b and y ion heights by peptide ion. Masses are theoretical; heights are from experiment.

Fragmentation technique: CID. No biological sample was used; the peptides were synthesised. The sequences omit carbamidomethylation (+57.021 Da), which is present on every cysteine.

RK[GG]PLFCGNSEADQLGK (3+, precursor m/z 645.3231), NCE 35
m/z 204.134 intensité 70 y2; m/z 316.174 intensité 20 y6(2+); m/z 317.218 intensité 70 y3
m/z 378.729 intensité 150 b5(2+); m/z 399.246 intensité 180 b2; m/z 424.211 intensité 10 y8(2+)
m/z 445.277 intensité 140 y4; m/z 458.745 intensité 490 b6(2+); m/z 481.233 intensité 30 y9(2+)
m/z 487.255 intensité 170 b7(2+); m/z 496.299 intensité 60 b3; m/z 509.744 intensité 30 y10(2+)
m/z 544.277 intensité 450 b8(2+); m/z 560.304 intensité 220 y5; m/z 587.793 intensité 999 b9(2+)
m/z 589.759 intensité 170 y11(2+); m/z 609.383 intensité 330 b4; m/z 631.341 intensité 400 y6
m/z 652.314 intensité 50 b10(2+); m/z 663.293 intensité 80 y12(2+); m/z 687.833 intensité 260 b11(2+)
m/z 719.835 intensité 70 y13(2+); m/z 745.346 intensité 100 b12(2+); m/z 756.452 intensité 270 b5
m/z 760.384 intensité 350 y7; m/z 768.362 intensité 120 y14(2+); m/z 809.376 intensité 120 b13(2+)
m/z 847.416 intensité 300 y8; m/z 865.918 intensité 360 b14(2+); m/z 889.431 intensité 10 y15(2+)
m/z 894.428 intensité 190 b15(2+); m/z 916.482 intensité 210 b6; m/z 961.458 intensité 60 y9
m/z 973.504 intensité 60 b7; m/z 1018.480 intensité 190 y10; m/z 1087.547 intensité 20 b8
m/z 1178.511 intensité 60 y11

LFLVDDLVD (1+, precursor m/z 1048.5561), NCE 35
m/z 374.244 intensité 30 b3; m/z 473.312 intensité 60 b4; m/z 576.251 intensité 20 y5
m/z 588.339 intensité 170 b5; m/z 675.320 intensité 30 y6; m/z 703.366 intensité 190 b6
m/z 788.404 intensité 130 y7; m/z 816.450 intensité 759 b7; m/z 915.519 intensité 999 b8

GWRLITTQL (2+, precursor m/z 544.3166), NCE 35
m/z 244.108 intensité 30 b2; m/z 260.160 intensité 140 y2; m/z 313.692 intensité 20 b5(2+)
m/z 361.208 intensité 150 y3; m/z 400.209 intensité 190 b3; m/z 414.740 intensité 40 b7(2+)
m/z 422.766 intensité 50 y7(2+); m/z 462.256 intensité 529 y4; m/z 478.769 intensité 929 b8(2+)
m/z 513.293 intensité 170 b4; m/z 515.806 intensité 110 y8(2+); m/z 575.340 intensité 50 y5
m/z 626.377 intensité 999 b5; m/z 688.424 intensité 130 y6; m/z 727.425 intensité 350 b6
m/z 828.473 intensité 300 b7; m/z 844.525 intensité 60 y7; m/z 956.531 intensité 90 b8

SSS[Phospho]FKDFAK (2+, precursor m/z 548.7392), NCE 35
m/z 175.071 intensité 90 b2; m/z 218.150 intensité 30 y2; m/z 342.070 intensité 70 b3
m/z 365.218 intensité 779 y3; m/z 366.634 intensité 130 b6(2+); m/z 378.208 intensité 280 y6(2+)
m/z 440.168 intensité 10 b7(2+); m/z 461.707 intensité 509 y7(2+); m/z 475.686 intensité 230 b8(2+)
m/z 480.245 intensité 190 y4; m/z 489.138 intensité 10 b4; m/z 505.223 intensité 70 y8(2+)
m/z 608.340 intensité 160 y5; m/z 617.233 intensité 70 b5; m/z 732.260 intensité 400 b6
m/z 755.409 intensité 999 y6; m/z 879.328 intensité 20 b7; m/z 922.407 intensité 50 y7
m/z 950.366 intensité 150 b8

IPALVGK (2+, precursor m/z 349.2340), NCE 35
m/z 147.113 intensité 10 y1; m/z 211.144 intensité 70 b2; m/z 282.181 intensité 10 b3
m/z 292.692 intensité 999 y6(2+); m/z 303.203 intensité 20 y3; m/z 395.265 intensité 120 b4
m/z 416.287 intensité 30 y4; m/z 487.324 intensité 230 y5; m/z 494.334 intensité 20 b5
m/z 584.377 intensité 549 y6

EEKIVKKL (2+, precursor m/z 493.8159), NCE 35
m/z 260.197 intensité 200 y2; m/z 364.773 intensité 200 y6(2+); m/z 388.292 intensité 100 y3
m/z 428.269 intensité 999 b7(2+); m/z 429.295 intensité 500 y7(2+); m/z 487.360 intensité 200 y4
m/z 600.444 intensité 200 y5; m/z 727.435 intensité 100 b6; m/z 728.539 intensité 100 y6

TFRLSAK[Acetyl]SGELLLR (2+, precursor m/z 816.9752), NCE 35
m/z 249.123 intensité 40 b2; m/z 288.203 intensité 110 y2; m/z 394.237 intensité 20 y7(2+)
m/z 401.287 intensité 80 y3; m/z 405.224 intensité 170 b3; m/z 423.745 intensité 10 b7(2+)
m/z 467.261 intensité 30 b8(2+); m/z 495.772 intensité 10 b9(2+); m/z 514.371 intensité 799 y4
m/z 514.809 intensité 80 y9(2+); m/z 518.309 intensité 70 b4; m/z 558.325 intensité 40 y10(2+)
m/z 560.293 intensité 150 b10(2+); m/z 605.341 intensité 100 b5; m/z 614.867 intensité 60 y11(2+)
m/z 616.835 intensité 150 b11(2+); m/z 643.414 intensité 30 y5; m/z 673.377 intensité 110 b12(2+)
m/z 676.378 intensité 90 b6; m/z 692.917 intensité 200 y12(2+); m/z 700.435 intensité 350 y6
m/z 729.919 intensité 70 b13(2+); m/z 766.451 intensité 130 y13(2+); m/z 787.467 intensité 689 y7
m/z 846.483 intensité 270 b7; m/z 933.515 intensité 120 b8; m/z 957.573 intensité 360 y8
m/z 990.537 intensité 80 b9; m/z 1028.610 intensité 450 y9; m/z 1115.642 intensité 899 y10
m/z 1119.579 intensité 999 b10; m/z 1228.726 intensité 899 y11; m/z 1232.663 intensité 380 b11
m/z 1345.747 intensité 320 b12; m/z 1384.827 intensité 10 y12; m/z 1458.832 intensité 589 b13

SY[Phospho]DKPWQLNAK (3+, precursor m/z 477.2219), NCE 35
m/z 147.113 intensité 50 y1; m/z 166.600 intensité 10 y3(2+); m/z 218.150 intensité 40 y2
m/z 287.599 intensité 10 b4(2+); m/z 331.069 intensité 340 b2; m/z 332.193 intensité 100 y3
m/z 336.125 intensité 20 b5(2+); m/z 380.211 intensité 30 y6(2+); m/z 428.737 intensité 579 y7(2+)
m/z 445.277 intensité 440 y4; m/z 446.096 intensité 230 b3; m/z 493.194 intensité 280 b7(2+)
m/z 549.736 intensité 40 b8(2+); m/z 550.298 intensité 999 y9(2+); m/z 573.336 intensité 190 y5
m/z 574.191 intensité 100 b4; m/z 606.758 intensité 50 b9(2+); m/z 642.276 intensité 130 b10(2+)
m/z 671.813 intensité 340 y10(2+); m/z 759.415 intensité 70 y6; m/z 856.468 intensité 250 y7
m/z 857.323 intensité 140 b6; m/z 985.382 intensité 30 b7; m/z 1098.466 intensité 20 b8
m/z 1099.589 intensité 10 y9

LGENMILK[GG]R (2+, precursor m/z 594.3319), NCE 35
m/z 171.113 intensité 20 b2; m/z 175.119 intensité 90 y1; m/z 300.155 intensité 70 b3
m/z 322.216 intensité 30 y4(2+); m/z 387.736 intensité 30 y5(2+); m/z 414.198 intensité 80 b4
m/z 417.257 intensité 529 y2; m/z 444.758 intensité 70 y6(2+); m/z 507.276 intensité 50 b8(2+)
m/z 509.279 intensité 150 y7(2+); m/z 530.341 intensité 999 y3; m/z 537.790 intensité 539 y8(2+)
m/z 545.239 intensité 519 b5; m/z 643.425 intensité 639 y4; m/z 658.323 intensité 310 b6
m/z 771.407 intensité 80 b7; m/z 774.465 intensité 210 y5; m/z 888.508 intensité 240 y6
m/z 1013.545 intensité 230 b8; m/z 1017.551 intensité 40 y7; m/z 1074.572 intensité 40 y8

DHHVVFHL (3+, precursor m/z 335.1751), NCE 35
m/z 132.102 intensité 140 y1; m/z 195.580 intensité 70 b3(2+); m/z 245.114 intensité 70 b4(2+)
m/z 253.093 intensité 120 b2; m/z 258.152 intensité 110 y4(2+); m/z 269.161 intensité 80 y2
m/z 294.648 intensité 80 b5(2+); m/z 307.687 intensité 180 y5(2+); m/z 368.182 intensité 10 b6(2+)
m/z 376.216 intensité 130 y6(2+); m/z 390.152 intensité 380 b3; m/z 416.229 intensité 460 y3
m/z 436.712 intensité 999 b7(2+); m/z 444.746 intensité 100 y7(2+); m/z 489.220 intensité 120 b4
m/z 515.298 intensité 290 y4; m/z 588.289 intensité 30 b5; m/z 614.366 intensité 40 y5
m/z 735.357 intensité 40 b6

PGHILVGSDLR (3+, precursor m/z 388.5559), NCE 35
m/z 175.119 intensité 130 y1; m/z 203.116 intensité 30 b4(2+); m/z 245.635 intensité 679 y4(2+)
m/z 259.658 intensité 669 b5(2+); m/z 274.145 intensité 230 y5(2+); m/z 288.203 intensité 789 y2
m/z 292.140 intensité 120 b3; m/z 309.192 intensité 420 b6(2+); m/z 323.680 intensité 480 y6(2+)
m/z 337.703 intensité 150 b7(2+); m/z 380.222 intensité 350 y7(2+); m/z 381.219 intensité 30 b8(2+)
m/z 403.230 intensité 110 y3; m/z 405.224 intensité 310 b4; m/z 436.764 intensité 20 y8(2+)
m/z 438.732 intensité 609 b9(2+); m/z 490.262 intensité 200 y4; m/z 495.274 intensité 20 b10(2+)
m/z 518.309 intensité 609 b5; m/z 533.804 intensité 20 y10(2+); m/z 547.283 intensité 999 y5
m/z 617.377 intensité 140 b6; m/z 646.352 intensité 480 y6; m/z 674.398 intensité 10 b7

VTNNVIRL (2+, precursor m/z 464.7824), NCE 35
m/z 201.123 intensité 250 b2; m/z 288.203 intensité 490 y2; m/z 315.166 intensité 20 b3
m/z 364.724 intensité 120 y6(2+); m/z 399.235 intensité 749 b7(2+); m/z 401.287 intensité 999 y3
m/z 415.248 intensité 240 y7(2+); m/z 429.209 intensité 170 b4; m/z 500.355 intensité 210 y4
m/z 528.278 intensité 410 b5; m/z 614.398 intensité 180 y5; m/z 641.362 intensité 150 b6
m/z 728.441 intensité 749 y6; m/z 797.463 intensité 60 b7; m/z 829.489 intensité 100 y7

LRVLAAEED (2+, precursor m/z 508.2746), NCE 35
m/z 263.087 intensité 190 y2; m/z 270.192 intensité 60 b2; m/z 312.713 intensité 10 b6(2+)
m/z 369.261 intensité 50 b3; m/z 377.235 intensité 140 b7(2+); m/z 392.130 intensité 190 y3
m/z 441.756 intensité 999 b8(2+); m/z 451.733 intensité 40 y8(2+); m/z 463.167 intensité 470 y4
m/z 482.345 intensité 350 b4; m/z 534.204 intensité 170 y5; m/z 553.382 intensité 380 b5
m/z 624.419 intensité 599 b6; m/z 647.288 intensité 70 y6; m/z 746.357 intensité 80 y7
m/z 753.462 intensité 799 b7; m/z 882.504 intensité 240 b8

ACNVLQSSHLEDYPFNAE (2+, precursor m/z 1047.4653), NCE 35
m/z 333.140 intensité 10 y3; m/z 445.186 intensité 10 b4; m/z 558.270 intensité 20 b5
m/z 577.262 intensité 450 y5; m/z 686.329 intensité 30 b6; m/z 740.325 intensité 140 y6
m/z 807.865 intensité 10 b14(2+); m/z 855.352 intensité 40 y7; m/z 881.399 intensité 30 b15(2+)
m/z 938.420 intensité 120 b16(2+); m/z 973.939 intensité 500 b17(2+); m/z 984.395 intensité 30 y8
m/z 997.452 intensité 30 b9; m/z 1110.536 intensité 30 b10; m/z 1234.537 intensité 20 y10
m/z 1239.579 intensité 160 b11; m/z 1321.570 intensité 20 y11; m/z 1354.606 intensité 180 b12
m/z 1408.602 intensité 60 y12; m/z 1517.669 intensité 999 b13; m/z 1536.660 intensité 20 y13
m/z 1649.744 intensité 20 y14; m/z 1761.790 intensité 40 b15